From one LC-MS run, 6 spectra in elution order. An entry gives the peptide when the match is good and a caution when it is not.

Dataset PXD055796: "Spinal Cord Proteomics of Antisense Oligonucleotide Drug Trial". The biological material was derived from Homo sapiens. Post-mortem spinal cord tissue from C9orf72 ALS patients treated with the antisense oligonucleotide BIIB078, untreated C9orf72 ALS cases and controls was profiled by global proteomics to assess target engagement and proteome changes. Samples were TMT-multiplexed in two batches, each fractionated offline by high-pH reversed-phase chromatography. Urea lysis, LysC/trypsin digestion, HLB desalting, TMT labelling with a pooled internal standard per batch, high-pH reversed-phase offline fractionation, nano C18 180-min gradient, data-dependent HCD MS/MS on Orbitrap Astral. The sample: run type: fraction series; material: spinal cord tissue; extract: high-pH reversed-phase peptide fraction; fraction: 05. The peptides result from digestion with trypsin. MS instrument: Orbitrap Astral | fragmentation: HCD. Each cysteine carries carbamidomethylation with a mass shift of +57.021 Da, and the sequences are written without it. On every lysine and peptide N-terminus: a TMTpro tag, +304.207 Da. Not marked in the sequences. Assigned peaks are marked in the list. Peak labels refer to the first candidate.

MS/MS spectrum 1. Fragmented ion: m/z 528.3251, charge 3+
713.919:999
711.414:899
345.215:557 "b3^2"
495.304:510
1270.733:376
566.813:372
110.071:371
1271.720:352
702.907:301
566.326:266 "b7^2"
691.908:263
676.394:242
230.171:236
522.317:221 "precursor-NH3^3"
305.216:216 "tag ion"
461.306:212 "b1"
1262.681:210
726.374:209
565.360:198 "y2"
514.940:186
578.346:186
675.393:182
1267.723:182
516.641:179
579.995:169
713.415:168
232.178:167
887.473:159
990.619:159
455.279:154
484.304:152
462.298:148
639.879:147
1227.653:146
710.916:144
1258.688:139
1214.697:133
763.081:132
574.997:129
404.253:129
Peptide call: RIDTNLNK as its M+1 isotope
Reliability: 0.40

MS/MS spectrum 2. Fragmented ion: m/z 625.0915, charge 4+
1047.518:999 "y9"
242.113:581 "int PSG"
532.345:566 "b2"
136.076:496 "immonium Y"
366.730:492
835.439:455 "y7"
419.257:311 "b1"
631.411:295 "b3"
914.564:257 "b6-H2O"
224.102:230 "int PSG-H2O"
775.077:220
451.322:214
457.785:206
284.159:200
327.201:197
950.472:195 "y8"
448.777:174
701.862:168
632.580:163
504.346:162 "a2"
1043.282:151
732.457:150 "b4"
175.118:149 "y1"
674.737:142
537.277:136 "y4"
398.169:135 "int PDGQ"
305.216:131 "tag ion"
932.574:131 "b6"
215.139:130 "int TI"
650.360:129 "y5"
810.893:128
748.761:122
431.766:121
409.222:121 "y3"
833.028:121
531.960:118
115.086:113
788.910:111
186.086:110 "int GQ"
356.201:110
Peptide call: NLVTISYPSGIPDGQLQAYR as its M+1 isotope
Reliability: 0.99

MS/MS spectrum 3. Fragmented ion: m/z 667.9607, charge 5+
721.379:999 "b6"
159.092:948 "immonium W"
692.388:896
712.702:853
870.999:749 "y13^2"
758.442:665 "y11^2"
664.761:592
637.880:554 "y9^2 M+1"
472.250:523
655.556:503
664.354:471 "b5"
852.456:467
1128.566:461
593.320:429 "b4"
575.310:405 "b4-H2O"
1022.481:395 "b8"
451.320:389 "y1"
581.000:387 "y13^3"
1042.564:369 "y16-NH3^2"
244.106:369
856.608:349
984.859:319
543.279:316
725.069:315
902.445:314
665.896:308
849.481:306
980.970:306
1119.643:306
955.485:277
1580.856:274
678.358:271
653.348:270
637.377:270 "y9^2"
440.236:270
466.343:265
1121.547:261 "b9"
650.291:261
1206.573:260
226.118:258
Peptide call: GSGSAGWDVIQMTPQEIAVNLRPGDK as its M+1 isotope
Reliability: 0.90

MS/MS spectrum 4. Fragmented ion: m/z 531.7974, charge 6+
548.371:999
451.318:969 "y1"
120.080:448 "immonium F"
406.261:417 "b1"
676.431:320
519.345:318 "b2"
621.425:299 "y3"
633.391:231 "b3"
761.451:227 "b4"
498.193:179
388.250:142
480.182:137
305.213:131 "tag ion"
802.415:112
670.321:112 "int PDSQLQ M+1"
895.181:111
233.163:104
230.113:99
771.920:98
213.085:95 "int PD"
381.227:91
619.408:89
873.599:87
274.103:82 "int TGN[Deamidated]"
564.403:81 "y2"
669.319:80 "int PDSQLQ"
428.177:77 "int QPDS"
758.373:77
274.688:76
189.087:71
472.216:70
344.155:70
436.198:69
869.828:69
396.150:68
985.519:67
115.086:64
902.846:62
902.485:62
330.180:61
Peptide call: TLNQPDSQLQLTTGN[Deamidated]GLFLSEGLK as its M+2 isotope
Reliability: 0.85

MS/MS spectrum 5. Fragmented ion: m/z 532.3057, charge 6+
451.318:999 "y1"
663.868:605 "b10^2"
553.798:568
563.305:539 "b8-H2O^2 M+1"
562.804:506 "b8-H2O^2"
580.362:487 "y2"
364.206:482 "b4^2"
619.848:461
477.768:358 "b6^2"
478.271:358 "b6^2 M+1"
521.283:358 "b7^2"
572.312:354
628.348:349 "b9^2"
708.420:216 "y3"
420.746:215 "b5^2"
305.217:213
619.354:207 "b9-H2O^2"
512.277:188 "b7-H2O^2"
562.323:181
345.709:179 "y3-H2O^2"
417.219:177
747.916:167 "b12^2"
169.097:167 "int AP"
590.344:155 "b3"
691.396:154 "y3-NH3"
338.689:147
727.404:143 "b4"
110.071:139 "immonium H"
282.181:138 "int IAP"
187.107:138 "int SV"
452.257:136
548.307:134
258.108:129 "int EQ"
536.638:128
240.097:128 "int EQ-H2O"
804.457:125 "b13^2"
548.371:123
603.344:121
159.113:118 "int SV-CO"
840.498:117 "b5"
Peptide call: AVDHINSTIAPALISSGLSVVEQEK as its M+2 isotope
Reliability: 0.99

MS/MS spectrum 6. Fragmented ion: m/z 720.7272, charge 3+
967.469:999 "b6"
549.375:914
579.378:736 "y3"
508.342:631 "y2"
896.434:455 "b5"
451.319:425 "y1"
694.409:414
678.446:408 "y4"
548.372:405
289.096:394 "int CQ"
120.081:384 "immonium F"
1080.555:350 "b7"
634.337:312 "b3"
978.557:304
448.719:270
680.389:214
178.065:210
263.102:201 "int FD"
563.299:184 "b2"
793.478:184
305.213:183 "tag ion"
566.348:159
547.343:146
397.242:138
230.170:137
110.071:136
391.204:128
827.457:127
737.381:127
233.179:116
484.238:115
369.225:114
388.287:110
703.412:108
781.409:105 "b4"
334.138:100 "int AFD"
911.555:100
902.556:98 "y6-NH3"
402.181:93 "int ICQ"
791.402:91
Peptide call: EEAFDAICQLVAGK as its M+1 isotope
Reliability: 0.99